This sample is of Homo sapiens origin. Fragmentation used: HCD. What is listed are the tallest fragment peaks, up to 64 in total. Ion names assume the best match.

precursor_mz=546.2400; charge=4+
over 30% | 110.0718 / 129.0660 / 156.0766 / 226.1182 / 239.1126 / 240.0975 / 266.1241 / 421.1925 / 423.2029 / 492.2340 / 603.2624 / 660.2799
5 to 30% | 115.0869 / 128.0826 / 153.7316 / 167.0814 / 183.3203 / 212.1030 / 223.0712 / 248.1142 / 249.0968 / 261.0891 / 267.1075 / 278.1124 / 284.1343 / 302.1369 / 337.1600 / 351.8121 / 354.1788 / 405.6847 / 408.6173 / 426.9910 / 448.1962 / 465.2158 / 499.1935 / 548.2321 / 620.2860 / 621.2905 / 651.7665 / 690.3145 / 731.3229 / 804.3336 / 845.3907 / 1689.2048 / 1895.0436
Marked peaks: 110.0718 (immonium H) | 156.0766 (y1) | 212.1030 (internal-NP) | 226.1182 (internal-PQ) | 239.1126 (b2-H2O) | 240.0975 (b2-NH3) | 261.0891 (internal-ME) | 266.1241 (y2-H2O) | 267.1075 (y2-NH3) | 284.1343 (y2) | 302.1369 (y5-NH3^2) | 337.1600 (internal-QAH) | 354.1788 (internal-PQQ) | 421.1925 (y3) | 423.2029 (y7^2) | 465.2158 (internal-QQAH) | 492.2340 (y4) | 499.1935 (b4-H2O) | 548.2321 (b9^2) | 603.2624 (y5-NH3) | 620.2860 (y5) | 660.2799 (b11-H2O^2) | 731.3229 (y6-NH3) | 845.3907 (y7)
Call: QQMEQQQHGQNPQQAHQH
Confidence: 0.90
Modifications: none
Precursor mass error: -9.6 ppm
Species: Homo sapiens
Precursor neutral mass: 2180.931 Da
Stretches of unproven order: Q1-G9, Q10-N11, P12-Q13